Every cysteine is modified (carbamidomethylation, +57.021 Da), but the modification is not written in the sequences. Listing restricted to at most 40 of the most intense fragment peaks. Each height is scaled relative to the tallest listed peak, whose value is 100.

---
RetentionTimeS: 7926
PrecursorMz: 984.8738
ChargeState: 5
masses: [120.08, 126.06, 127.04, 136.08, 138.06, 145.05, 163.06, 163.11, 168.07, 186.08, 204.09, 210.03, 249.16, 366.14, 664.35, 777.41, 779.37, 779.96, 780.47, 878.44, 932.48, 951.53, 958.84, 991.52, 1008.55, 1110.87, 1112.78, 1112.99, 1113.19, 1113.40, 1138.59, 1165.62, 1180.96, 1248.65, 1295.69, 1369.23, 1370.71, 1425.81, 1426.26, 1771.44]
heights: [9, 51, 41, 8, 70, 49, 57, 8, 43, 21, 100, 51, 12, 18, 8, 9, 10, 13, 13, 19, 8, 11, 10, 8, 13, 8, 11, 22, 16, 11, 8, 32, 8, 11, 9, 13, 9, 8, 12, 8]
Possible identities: no peptide assigned

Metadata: The sample was obtained from Homo sapiens. Experimental condition: strain: Huh7.5; material: hepatoma cells; treatment: transfected with eYFP-ATZ; extract: GFP-Trap pull-down of eYFP-ATZ. Proteolysis: trypsin. Fragmentation: HCD.